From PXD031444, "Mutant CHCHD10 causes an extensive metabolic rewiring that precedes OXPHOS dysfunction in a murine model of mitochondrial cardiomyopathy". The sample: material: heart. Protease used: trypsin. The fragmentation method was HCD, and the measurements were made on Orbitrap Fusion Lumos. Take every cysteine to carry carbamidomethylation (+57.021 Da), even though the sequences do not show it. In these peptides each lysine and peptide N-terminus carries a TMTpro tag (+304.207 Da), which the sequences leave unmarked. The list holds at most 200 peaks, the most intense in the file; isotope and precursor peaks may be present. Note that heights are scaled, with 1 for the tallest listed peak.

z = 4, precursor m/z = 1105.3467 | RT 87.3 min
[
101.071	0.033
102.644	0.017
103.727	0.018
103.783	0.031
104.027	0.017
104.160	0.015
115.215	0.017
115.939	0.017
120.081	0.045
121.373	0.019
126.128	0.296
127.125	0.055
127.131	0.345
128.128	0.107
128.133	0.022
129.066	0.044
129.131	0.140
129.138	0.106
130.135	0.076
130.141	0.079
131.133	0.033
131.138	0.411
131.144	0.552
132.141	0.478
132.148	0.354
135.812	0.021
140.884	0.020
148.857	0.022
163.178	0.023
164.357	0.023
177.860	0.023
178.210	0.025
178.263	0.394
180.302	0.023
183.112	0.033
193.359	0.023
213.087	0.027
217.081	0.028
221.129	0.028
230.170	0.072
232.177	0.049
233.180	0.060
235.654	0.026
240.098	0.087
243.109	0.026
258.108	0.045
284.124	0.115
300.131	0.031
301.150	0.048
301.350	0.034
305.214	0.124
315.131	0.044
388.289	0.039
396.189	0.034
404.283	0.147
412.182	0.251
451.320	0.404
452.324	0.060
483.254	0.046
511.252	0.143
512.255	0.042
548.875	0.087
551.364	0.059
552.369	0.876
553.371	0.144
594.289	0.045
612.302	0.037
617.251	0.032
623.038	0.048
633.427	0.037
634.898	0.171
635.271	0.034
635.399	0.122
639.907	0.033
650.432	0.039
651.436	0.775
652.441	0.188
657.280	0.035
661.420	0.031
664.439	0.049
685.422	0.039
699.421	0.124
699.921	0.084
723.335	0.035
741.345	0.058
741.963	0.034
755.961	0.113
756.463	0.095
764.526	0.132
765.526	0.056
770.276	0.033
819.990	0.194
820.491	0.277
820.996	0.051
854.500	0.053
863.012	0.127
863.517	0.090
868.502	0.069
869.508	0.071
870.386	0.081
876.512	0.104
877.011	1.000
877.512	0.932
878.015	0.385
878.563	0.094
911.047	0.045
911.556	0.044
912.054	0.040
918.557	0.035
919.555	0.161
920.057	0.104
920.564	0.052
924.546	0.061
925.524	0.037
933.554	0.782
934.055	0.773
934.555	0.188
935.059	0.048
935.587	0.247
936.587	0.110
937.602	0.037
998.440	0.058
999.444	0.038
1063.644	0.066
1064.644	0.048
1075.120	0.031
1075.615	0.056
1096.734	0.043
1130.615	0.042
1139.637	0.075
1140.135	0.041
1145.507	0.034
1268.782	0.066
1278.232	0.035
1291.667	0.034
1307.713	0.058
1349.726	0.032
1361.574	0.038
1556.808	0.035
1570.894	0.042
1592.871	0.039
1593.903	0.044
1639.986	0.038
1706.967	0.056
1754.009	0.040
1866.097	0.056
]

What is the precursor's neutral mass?
4417.358 Da, found by subtracting 1.00728 from the m/z and multiplying the difference by 4.

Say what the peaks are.
877.011 -> b10++; 877.512 -> b10++ M+1; 552.369 -> y2+; 933.554 -> b11++; 651.436 -> y3+; 934.055 -> b11++ M+1; 131.144 -> reporter; 132.141 -> reporter; 131.138 -> reporter; 451.320 -> y1+; 878.015 -> b10++ M+2; 132.148 -> reporter; 127.131 -> reporter; 126.128 -> reporter; 820.491 -> b9++ M+1; 412.182 -> int(PGEQ); 935.587 -> y6+; 819.990 -> b9++; 652.441 -> y3+ M+1; 934.555 -> b11++ M+2; 634.898 -> b6++; 404.283 -> b1+; 553.371 -> y2+ M+1; 511.252 -> int(PGEQV); 129.131 -> reporter; 764.526 -> y4+; 305.214 -> whole tag; 699.421 -> b7++; 635.399 -> b6++ M+1; 284.124 -> int(PGE); 755.961 -> b8++; 936.587 -> y6+ M+1; 128.128 -> reporter; 129.138 -> reporter; 756.463 -> b8++ M+1; 878.563 -> y5+; 548.875 -> b4++; 240.098 -> int(EQ-H2O); 699.921 -> b7++ M+1; 130.141 -> reporter; 130.135 -> reporter; 868.502 -> b10-NH3++; 1268.782 -> b6+; 1063.644 -> y7+; 924.546 -> b11-H2O++; 452.324 -> y1+ M+1; 1307.713 -> y9+; 765.526 -> y4+ M+1; 1075.615 -> b14++ M+1; 1866.097 -> b11+; 127.125 -> reporter; 820.996 -> b9++ M+2; 664.439 -> b3+; 1064.644 -> y7+ M+1; 935.059 -> b11++ M+3; 258.108 -> int(EQ); 120.081 -> immonium F; 315.131 -> int(GEQ); 1096.734 -> b4+; 512.255 -> int(PGEQV) M+1; 633.427 -> y3-H2O+; 612.302 -> int(PGEQVT); 918.557 -> y6-NH3+; 131.133 -> reporter; 101.071 -> immonium Q; 300.131 -> int(QGN); 1075.120 -> b14++; 217.081 -> int(TD); 243.109 -> int(QN); 128.133 -> reporter

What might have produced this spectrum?
#1 VFLKGDELQNIPGEQVTEEQFTDEQGNIVTK (99%)

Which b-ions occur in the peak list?
b1, b3, b4, b6, b7, b8, b9, b10, b11 and b14.